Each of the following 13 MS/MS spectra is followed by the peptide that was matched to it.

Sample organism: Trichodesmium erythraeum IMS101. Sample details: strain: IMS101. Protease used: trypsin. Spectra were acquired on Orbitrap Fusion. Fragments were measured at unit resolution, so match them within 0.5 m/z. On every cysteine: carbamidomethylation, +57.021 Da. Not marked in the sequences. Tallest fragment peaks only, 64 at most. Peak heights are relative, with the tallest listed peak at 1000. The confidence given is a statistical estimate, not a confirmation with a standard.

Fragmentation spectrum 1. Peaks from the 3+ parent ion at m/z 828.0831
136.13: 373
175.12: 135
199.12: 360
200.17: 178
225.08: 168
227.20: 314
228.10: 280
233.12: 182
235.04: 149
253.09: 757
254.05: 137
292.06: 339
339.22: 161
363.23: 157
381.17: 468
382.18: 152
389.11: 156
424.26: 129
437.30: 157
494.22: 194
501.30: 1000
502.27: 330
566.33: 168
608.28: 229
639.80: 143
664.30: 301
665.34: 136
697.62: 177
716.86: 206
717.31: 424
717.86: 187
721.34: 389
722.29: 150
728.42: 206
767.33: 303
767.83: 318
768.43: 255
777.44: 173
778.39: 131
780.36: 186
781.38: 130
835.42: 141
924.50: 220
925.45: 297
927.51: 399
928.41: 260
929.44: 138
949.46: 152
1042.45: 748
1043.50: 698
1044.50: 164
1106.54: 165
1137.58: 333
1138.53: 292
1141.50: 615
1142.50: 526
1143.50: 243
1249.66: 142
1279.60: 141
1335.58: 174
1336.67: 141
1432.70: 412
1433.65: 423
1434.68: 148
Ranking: {"DHQLNIIDTPGHVDFTIEVYR": "high"}
Theoretical neutral mass: 2481.2288 Da; Protein match: Elongation factor G 2 (fusA2, Q10W80); Taxon: Trichodesmium erythraeum; Observed mass: 2481.227 Da
Identified fragments: {"136.13": "imm. Y", "175.12": "y1", "225.08": "a2", "235.04": "b2-H2O", "253.09": "b2", "381.17": "b3", "382.18": "b3 iso1", "437.30": "y3", "494.22": "b4", "566.33": "y4", "608.28": "b5", "639.80": "y10++ or b17+++", "717.31": "y12++", "721.34": "b6", "722.29": "b6 iso1", "767.83": "y13++", "780.36": "y6", "927.51": "y7", "928.41": "y7 iso1", "949.46": "b8", "1042.45": "y8", "1106.54": "y19-H2O++", "1141.50": "y9", "1142.50": "y9 iso1", "1335.58": "y11", "1336.67": "y11 iso1", "1432.70": "y12", "1433.65": "y12 iso1"}

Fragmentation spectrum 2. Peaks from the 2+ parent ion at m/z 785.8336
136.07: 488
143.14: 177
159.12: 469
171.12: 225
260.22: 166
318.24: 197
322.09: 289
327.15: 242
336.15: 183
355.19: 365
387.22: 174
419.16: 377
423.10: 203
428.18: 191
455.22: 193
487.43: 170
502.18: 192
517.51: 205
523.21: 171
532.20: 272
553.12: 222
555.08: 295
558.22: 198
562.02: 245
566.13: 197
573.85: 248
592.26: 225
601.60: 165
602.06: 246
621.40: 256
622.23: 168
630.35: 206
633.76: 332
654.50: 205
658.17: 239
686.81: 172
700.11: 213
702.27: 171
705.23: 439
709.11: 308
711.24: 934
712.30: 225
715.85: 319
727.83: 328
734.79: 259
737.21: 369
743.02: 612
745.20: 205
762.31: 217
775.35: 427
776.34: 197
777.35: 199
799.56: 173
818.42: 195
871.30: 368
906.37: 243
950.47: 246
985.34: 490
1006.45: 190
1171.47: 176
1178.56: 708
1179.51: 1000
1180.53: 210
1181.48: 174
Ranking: {"ATYWNCPCVPM(+15.99)R": "fairly high"}
Theoretical neutral mass: 1569.6527 Da; Protein match: Ferredoxin-thioredoxin reductase, catalytic chain (Tery_1567, Q115H7); Taxon: Trichodesmium erythraeum; Observed mass: 1569.653 Da
Identified fragments: {"136.07": "imm. Y", "159.12": "imm. W", "318.24": "b3-H2O", "322.09": "y2", "336.15": "b3", "419.16": "y3", "775.35": "y6", "776.34": "y6 iso1"}

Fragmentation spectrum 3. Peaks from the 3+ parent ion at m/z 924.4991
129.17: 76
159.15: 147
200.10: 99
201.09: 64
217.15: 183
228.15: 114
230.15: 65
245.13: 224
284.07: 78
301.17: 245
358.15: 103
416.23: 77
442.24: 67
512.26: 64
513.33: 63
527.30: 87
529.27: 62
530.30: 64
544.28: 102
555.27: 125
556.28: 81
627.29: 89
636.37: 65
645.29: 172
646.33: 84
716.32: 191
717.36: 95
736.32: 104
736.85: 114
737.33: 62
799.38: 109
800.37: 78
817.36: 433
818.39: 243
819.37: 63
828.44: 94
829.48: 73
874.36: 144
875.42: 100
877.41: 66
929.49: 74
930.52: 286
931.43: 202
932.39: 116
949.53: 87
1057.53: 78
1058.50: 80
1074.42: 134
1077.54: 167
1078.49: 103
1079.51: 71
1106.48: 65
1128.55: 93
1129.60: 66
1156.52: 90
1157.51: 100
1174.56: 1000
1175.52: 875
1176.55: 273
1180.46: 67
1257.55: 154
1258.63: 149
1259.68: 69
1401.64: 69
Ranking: {"AKIELSSVTQAEINLPFITATQDGPK": "high"}
Theoretical neutral mass: 2770.4753 Da; Protein match: Chaperone protein DnaK (dnaK, Q116E2); Taxon: Trichodesmium erythraeum; Observed mass: 2770.475 Da
Identified fragments: {"129.17": "y1-H2O", "200.10": "b2", "284.07": "y3-NH3", "301.17": "y3", "416.23": "y4", "442.24": "b4", "527.30": "a5 or y5-NH3", "529.27": "b10++", "544.28": "y5", "555.27": "b5", "627.29": "y6-H2O", "645.29": "y6", "646.33": "y6 iso1", "716.32": "y7", "717.36": "y7 iso1", "799.38": "b15++ or y8-H2O", "817.36": "y8", "818.39": "y8 iso1", "828.44": "b8", "929.49": "b9", "930.52": "y9", "931.43": "y9 iso1", "1057.53": "b10", "1077.54": "y10", "1078.49": "y10 iso1", "1128.55": "b11", "1129.60": "b11 iso1", "1156.52": "y11-H2O", "1157.51": "y11-NH3", "1174.56": "y11", "1175.52": "y11 iso1", "1257.55": "b12", "1258.63": "b12 iso1", "1401.64": "y13"}

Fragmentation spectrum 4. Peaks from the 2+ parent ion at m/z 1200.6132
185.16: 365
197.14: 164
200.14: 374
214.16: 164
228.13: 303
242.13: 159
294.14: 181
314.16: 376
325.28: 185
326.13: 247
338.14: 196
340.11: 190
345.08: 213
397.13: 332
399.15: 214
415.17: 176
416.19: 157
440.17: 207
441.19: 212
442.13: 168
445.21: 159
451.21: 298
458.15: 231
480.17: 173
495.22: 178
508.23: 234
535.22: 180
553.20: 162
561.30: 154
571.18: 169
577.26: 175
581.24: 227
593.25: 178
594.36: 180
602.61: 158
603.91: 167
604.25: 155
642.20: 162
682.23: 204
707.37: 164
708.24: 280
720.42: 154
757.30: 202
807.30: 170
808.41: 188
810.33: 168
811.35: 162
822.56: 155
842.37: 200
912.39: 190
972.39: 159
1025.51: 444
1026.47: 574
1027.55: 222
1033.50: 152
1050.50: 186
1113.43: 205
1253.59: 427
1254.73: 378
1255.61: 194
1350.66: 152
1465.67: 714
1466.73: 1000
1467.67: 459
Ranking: {"NLIHGSDAIETAQTEINLWFK": "fairly high"}
Theoretical neutral mass: 2399.2121 Da; Protein match: Nucleoside diphosphate kinase (ndk, Q116S1); Taxon: Trichodesmium erythraeum; Observed mass: 2399.212 Da
Identified fragments: {"200.14": "a2", "228.13": "b2", "294.14": "y2", "480.17": "y3", "535.22": "b5", "593.25": "y4", "594.36": "a6", "604.25": "b6-H2O", "707.37": "y5", "720.42": "b7-NH3", "808.41": "b8", "1033.50": "b10-NH3 or y8-NH3", "1050.50": "y8 or b10", "1350.66": "y11 or b13"}

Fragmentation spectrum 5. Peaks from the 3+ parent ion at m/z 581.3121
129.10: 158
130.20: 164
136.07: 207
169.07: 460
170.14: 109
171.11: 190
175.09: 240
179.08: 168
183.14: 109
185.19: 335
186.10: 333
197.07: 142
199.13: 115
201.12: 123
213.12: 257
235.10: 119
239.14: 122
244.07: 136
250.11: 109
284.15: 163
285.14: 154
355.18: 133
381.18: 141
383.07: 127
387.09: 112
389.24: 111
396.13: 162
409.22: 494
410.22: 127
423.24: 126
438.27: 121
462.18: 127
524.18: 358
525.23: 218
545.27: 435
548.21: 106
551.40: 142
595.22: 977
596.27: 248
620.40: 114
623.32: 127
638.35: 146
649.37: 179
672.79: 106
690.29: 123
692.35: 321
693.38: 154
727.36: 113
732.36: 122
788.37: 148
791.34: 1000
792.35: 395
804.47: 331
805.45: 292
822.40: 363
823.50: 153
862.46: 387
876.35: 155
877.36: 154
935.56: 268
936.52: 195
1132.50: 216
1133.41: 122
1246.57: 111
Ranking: {"ANVIVIGAQWGDEGKGK": "fairly high"}
Theoretical neutral mass: 1740.9159 Da; Protein match: Adenylosuccinate synthetase (purA, Q10ZD0); Taxon: Trichodesmium erythraeum; Observed mass: 1740.914 Da
Identified fragments: {"129.10": "y1-H2O", "169.07": "b2-NH3", "381.18": "b4-NH3", "389.24": "y4", "623.32": "y12++", "649.37": "b7-H2O", "672.79": "y13++", "690.29": "y7", "876.35": "y8", "1132.50": "y11", "1133.41": "y11 iso1"}

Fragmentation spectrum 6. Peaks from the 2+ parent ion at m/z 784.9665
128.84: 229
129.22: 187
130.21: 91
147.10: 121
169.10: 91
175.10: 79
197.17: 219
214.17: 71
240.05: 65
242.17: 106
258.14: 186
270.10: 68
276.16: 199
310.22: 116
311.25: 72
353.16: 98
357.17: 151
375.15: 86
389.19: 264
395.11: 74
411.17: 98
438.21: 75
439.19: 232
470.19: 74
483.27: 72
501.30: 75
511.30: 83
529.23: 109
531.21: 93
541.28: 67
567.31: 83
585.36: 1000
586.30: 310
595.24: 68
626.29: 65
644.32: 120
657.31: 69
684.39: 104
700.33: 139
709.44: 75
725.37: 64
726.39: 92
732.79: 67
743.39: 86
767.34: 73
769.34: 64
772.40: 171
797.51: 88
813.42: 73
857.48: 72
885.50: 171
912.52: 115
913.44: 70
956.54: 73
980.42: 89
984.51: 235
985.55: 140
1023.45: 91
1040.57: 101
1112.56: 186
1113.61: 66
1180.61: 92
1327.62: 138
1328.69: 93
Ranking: {"KISSIQDLVPVLEK": "high"}
Theoretical neutral mass: 1567.9185 Da; Protein match: Chaperonin GroEL 1 (groEL1, Q119S1); Taxon: Trichodesmium erythraeum; Observed mass: 1567.918 Da
Identified fragments: {"147.10": "y1", "214.17": "a2", "242.17": "b2", "258.14": "y2-H2O", "276.16": "y2", "389.19": "y3", "470.19": "y4-H2O", "501.30": "a5", "511.30": "b5-H2O", "529.23": "b5", "541.28": "b10++", "567.31": "y5-H2O", "585.36": "y5", "586.30": "y5 iso1", "657.31": "b6", "684.39": "y6", "772.40": "b7", "797.51": "y7", "857.48": "a8", "885.50": "b8", "912.52": "y8", "913.44": "y8 iso1", "956.54": "a9", "984.51": "b9", "985.55": "b9 iso1", "1040.57": "y9", "1180.61": "b11", "1327.62": "y12", "1328.69": "y12 iso1"}

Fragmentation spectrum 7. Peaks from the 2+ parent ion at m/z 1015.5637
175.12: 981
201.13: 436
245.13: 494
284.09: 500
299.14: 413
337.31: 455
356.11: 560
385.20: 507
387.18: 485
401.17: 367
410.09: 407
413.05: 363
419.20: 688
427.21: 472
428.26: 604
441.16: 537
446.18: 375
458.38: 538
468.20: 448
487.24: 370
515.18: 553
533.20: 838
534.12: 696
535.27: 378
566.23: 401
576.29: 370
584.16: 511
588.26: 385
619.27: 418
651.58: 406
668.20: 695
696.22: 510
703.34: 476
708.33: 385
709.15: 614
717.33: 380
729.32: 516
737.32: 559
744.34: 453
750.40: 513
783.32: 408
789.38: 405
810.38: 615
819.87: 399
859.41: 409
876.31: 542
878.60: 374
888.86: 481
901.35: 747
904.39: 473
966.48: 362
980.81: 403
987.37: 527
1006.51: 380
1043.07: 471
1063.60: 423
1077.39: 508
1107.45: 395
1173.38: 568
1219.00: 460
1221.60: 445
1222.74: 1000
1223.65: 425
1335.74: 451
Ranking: {"(-17.03)-QLGHNYIGTEHLLLGLIR": "fairly high"}
Theoretical neutral mass: 2029.1109 Da; Observed mass: 2029.113 Da
Identified fragments: {"175.12": "y1", "401.17": "b4-H2O or y3", "419.20": "b4", "458.38": "y4", "515.18": "b5-H2O", "533.20": "b5", "696.22": "b6", "1006.51": "precursor-H2O++", "1063.60": "y9", "1221.60": "y11"}

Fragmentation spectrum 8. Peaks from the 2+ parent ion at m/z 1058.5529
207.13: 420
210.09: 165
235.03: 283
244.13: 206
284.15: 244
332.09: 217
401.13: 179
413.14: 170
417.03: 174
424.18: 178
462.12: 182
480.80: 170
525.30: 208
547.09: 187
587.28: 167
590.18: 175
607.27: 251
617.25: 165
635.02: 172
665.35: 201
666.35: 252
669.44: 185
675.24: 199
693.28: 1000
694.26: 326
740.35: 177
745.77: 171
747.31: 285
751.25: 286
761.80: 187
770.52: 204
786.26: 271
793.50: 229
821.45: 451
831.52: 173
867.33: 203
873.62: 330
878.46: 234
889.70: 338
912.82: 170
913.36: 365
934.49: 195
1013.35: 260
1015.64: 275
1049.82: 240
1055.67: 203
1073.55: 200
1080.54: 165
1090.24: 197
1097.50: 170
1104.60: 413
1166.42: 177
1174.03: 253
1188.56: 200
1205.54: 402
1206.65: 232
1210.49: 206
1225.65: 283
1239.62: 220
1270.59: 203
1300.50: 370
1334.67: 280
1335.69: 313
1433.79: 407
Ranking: {"SFFDSVVETGIIKPATNYK": "high"}
Theoretical neutral mass: 2115.0888 Da; Protein match: Putative secreted protein (Tery_0706, Q118D4); Taxon: Trichodesmium erythraeum; Observed mass: 2115.091 Da
Identified fragments: {"207.13": "a2", "235.03": "b2", "424.18": "y3", "525.30": "y4", "675.24": "y6-H2O", "693.28": "y6", "694.26": "y6 iso1", "821.45": "y7", "934.49": "y8", "1104.60": "y10", "1188.56": "y11-NH3", "1205.54": "y11", "1206.65": "y11 iso1", "1334.67": "y12", "1433.79": "y13"}

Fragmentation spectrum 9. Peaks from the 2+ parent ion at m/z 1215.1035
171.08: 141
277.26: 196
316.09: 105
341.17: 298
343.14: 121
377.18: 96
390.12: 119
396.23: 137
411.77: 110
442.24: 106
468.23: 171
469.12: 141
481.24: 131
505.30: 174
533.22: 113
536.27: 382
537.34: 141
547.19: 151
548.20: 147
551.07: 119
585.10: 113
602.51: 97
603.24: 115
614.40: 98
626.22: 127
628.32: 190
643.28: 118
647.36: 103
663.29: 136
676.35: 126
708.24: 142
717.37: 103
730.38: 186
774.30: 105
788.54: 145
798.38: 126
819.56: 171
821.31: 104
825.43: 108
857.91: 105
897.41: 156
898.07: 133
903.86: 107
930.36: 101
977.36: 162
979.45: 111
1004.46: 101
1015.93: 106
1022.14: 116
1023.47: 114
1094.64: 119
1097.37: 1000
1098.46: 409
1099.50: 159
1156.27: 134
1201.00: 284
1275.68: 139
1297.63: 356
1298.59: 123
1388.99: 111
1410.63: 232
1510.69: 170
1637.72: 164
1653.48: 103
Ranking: {"YLGEEVTGAVITVPAYFNDSQR": "fairly high"}
Theoretical neutral mass: 2428.1911 Da; Protein match: Chaperone protein DnaK (dnaK, Q10XJ2); Taxon: Trichodesmium erythraeum; Observed mass: 2428.192 Da
Identified fragments: {"277.26": "b2", "316.09": "b3-H2O", "390.12": "y3", "505.30": "y4", "663.29": "a6", "774.30": "b7-H2O", "819.56": "y15++", "821.31": "a8", "1097.37": "y9", "1098.46": "y9 iso1", "1297.63": "y11", "1298.59": "y11 iso1", "1410.63": "y12", "1637.72": "y15"}

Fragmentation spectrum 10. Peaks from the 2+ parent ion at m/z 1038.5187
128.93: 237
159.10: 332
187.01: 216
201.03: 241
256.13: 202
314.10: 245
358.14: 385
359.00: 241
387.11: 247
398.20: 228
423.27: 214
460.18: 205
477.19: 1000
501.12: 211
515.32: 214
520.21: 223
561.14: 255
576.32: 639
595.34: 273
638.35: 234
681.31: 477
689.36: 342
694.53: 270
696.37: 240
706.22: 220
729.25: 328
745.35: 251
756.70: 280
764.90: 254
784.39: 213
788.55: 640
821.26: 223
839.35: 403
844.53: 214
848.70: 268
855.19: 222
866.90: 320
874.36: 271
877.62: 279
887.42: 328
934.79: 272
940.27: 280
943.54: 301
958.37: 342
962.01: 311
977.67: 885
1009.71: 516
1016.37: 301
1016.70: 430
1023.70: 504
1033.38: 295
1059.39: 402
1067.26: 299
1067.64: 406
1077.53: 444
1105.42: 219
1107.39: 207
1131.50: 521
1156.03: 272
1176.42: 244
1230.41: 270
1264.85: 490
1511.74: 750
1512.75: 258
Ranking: {"DASINPSM(+15.99)IDEVVLVGGSTR": "high"}
Theoretical neutral mass: 2075.0205 Da; Protein match: Chaperone protein DnaK (dnaK, Q10XJ2); Taxon: Trichodesmium erythraeum; Observed mass: 2075.023 Da
Identified fragments: {"159.10": "a2", "187.01": "b2", "256.13": "b3-H2O", "387.11": "b4", "460.18": "y5-NH3", "477.19": "y5", "501.12": "b5", "576.32": "y6", "689.36": "y7", "696.37": "y13++", "788.55": "y8 or y15++", "887.42": "y9", "1016.70": "y10", "1131.50": "y11"}

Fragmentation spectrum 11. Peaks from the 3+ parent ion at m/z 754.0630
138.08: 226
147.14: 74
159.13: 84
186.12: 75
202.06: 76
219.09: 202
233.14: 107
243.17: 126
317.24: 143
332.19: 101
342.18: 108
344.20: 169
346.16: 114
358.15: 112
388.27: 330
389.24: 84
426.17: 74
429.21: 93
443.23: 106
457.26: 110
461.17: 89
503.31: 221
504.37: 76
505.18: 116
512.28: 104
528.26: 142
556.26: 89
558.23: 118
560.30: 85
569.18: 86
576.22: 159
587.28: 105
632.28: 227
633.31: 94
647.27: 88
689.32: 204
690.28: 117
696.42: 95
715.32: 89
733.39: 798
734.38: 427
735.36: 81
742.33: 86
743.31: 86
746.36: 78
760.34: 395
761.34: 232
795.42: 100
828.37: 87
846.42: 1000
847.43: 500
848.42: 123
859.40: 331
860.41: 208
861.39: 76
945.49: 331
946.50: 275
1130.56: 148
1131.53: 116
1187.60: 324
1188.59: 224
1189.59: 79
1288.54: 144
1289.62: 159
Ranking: {"AM(+15.99)LEDIAVLTGGQVITEDAGLK": "high"}
Theoretical neutral mass: 2259.1668 Da; Protein match: Chaperonin GroEL 2 (groEL2, Q10WQ4); Taxon: Trichodesmium erythraeum; Observed mass: 2259.167 Da
Identified fragments: {"147.14": "y1", "159.13": "y3++", "202.06": "b2-NH3", "219.09": "b2", "243.17": "y2-NH3", "317.24": "y3", "332.19": "b3", "388.27": "y4", "389.24": "y4 iso1", "443.23": "b4-H2O", "461.17": "b4", "503.31": "y5", "504.37": "y5 iso1", "558.23": "b5-H2O", "576.22": "b5", "632.28": "y6", "633.31": "y6 iso1", "689.32": "b6", "690.28": "b6 iso1", "715.32": "y7-H2O", "733.39": "y7", "734.38": "y7 iso1", "742.33": "b7-H2O", "760.34": "b7", "761.34": "b7 iso1", "846.42": "y8", "847.43": "y8 iso1", "859.40": "b8", "860.41": "b8 iso1", "945.49": "y9", "1130.56": "y11 or b11", "1187.60": "y12 or b12", "1288.54": "y13"}

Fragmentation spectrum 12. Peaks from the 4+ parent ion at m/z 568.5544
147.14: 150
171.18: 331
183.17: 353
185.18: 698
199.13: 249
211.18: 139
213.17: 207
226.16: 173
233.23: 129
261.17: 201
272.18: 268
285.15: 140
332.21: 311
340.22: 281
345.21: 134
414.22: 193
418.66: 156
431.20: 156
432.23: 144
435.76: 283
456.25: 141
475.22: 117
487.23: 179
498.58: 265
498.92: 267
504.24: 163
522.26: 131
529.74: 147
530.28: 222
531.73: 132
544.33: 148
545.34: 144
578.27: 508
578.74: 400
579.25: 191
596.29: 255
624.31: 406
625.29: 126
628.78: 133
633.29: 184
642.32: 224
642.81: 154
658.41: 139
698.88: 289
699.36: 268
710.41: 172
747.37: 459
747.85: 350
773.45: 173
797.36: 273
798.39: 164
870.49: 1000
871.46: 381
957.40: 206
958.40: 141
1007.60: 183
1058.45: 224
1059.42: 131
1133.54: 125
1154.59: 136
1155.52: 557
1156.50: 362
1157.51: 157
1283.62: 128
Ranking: {"VVLFALPGAFTPTCSSTHLPR": "high"}
Theoretical neutral mass: 2270.1882 Da; Protein match: Glutathione-dependent peroxiredoxin (Tery_0162, Q11A18); Taxon: Trichodesmium erythraeum; Observed mass: 2270.188 Da
Identified fragments: {"171.18": "a2", "199.13": "b2", "272.18": "y2", "504.24": "y4-H2O", "522.26": "y4", "529.74": "y9++", "530.28": "b5", "578.27": "y10++", "628.78": "y11++", "710.41": "y6", "797.36": "y7", "798.39": "y7 iso1", "957.40": "y8", "958.40": "y8 iso1", "1058.45": "y9", "1059.42": "y9 iso1", "1155.52": "y10", "1156.50": "y10 iso1"}

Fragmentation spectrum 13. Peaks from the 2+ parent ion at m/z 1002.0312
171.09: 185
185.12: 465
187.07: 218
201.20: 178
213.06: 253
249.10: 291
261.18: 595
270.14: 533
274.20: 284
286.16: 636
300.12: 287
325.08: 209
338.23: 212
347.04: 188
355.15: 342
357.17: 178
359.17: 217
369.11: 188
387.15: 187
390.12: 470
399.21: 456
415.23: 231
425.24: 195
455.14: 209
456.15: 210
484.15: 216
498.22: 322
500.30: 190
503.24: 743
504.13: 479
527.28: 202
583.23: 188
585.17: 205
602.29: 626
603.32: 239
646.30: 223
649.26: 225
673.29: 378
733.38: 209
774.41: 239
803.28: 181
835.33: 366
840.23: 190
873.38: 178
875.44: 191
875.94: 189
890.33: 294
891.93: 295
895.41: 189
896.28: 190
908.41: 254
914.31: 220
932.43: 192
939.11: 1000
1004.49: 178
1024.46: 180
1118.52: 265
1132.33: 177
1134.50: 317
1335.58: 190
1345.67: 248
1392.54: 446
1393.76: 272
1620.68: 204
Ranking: {"VIGIDLGTTNSCVAVLEGGK": "high"}
Theoretical neutral mass: 2002.0405 Da; Protein match: Chaperone protein DnaK (dnaK, Q114R4); Taxon: Trichodesmium erythraeum; Observed mass: 2002.048 Da
Identified fragments: {"185.12": "a2", "187.07": "y2-NH3", "213.06": "b2", "261.18": "y3", "270.14": "b3", "355.15": "a4", "390.12": "y4", "498.22": "b5", "503.24": "y5", "583.23": "a6", "585.17": "y6-NH3", "602.29": "y6", "603.32": "y6 iso1", "673.29": "y7", "932.43": "y9", "1335.58": "y13", "1392.54": "y14", "1620.68": "y16"}